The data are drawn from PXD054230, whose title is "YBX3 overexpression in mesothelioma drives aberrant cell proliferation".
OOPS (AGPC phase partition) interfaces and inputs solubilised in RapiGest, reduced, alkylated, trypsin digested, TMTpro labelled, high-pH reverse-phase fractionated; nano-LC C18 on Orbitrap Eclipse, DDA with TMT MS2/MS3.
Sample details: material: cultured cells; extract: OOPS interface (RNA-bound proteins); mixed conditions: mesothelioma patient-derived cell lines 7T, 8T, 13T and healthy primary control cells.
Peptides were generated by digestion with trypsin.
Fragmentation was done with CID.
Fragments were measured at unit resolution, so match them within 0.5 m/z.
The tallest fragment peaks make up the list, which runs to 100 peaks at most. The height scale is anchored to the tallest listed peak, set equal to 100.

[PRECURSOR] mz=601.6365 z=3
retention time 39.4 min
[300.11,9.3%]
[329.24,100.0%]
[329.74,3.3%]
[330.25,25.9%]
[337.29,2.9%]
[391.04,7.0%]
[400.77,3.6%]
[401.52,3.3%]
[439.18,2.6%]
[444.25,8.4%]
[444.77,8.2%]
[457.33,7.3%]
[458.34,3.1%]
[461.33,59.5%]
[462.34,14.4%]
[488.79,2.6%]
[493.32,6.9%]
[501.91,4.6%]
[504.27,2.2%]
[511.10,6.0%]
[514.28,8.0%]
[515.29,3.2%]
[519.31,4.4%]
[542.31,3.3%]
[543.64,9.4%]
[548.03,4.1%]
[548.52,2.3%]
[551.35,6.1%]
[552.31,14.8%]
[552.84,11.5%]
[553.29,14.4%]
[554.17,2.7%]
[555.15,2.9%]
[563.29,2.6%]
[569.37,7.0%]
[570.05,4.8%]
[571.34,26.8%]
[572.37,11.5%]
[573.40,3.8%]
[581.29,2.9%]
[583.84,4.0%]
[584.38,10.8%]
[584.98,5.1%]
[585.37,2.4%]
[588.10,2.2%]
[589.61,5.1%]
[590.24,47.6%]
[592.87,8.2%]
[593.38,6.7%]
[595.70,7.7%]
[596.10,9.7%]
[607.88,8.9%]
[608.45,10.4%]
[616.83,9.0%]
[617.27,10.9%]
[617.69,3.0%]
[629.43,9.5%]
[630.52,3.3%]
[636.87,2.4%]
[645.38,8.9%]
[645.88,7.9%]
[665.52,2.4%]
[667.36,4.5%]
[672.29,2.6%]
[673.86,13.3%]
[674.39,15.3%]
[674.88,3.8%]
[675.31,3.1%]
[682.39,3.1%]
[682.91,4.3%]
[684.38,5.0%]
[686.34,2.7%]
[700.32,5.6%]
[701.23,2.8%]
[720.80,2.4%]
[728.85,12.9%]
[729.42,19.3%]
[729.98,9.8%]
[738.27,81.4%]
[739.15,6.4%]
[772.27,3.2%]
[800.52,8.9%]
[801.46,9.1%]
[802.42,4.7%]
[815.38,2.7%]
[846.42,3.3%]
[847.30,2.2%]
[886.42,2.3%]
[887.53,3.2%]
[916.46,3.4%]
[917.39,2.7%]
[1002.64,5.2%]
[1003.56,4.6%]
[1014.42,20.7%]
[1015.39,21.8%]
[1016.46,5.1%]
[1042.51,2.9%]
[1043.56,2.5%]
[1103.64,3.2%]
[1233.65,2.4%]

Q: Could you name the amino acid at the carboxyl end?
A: Arginine [R].

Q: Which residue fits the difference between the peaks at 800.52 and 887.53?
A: gap=87.01; residue=serine (S); residue mass=87.03

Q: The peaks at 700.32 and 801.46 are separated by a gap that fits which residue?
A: The peaks are 101.14 apart, matching threonine (T) with residue mass 101.05.

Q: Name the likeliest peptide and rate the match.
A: {"(+304.21)-GVPAGNSDTEGGQPGR": 0.99}

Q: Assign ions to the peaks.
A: 329.24 is y3, 457.33 is y4, 458.34 is y4 isotope, 461.33 is b2, 462.34 is b2 isotope, 514.28 is y5, 515.29 is y5 isotope, 552.31 is b9(2+), 571.34 is y6, 572.37 is y6 isotope, 607.88 is b10-H2O(2+), 617.27 is b10(2+), 629.43 is b4, 630.52 is b4 isotope, 645.38 is b11(2+), 673.86 is b12(2+), 682.39 is y7-H2O, 686.34 is b5, 700.32 is y7, 701.23 is y7 isotope, 728.85 is b13-H2O(2+), 738.27 is b13(2+), 800.52 is b6, 801.46 is y8, 802.42 is y8 isotope, 887.53 is b7, 916.46 is y9, 1002.64 is b8, 1103.64 is b9

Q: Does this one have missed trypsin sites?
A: Count: 0.

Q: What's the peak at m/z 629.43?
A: The annotation at m/z 629.43 is b4, which stands for the first 4 residues (GVPA), charge 1+.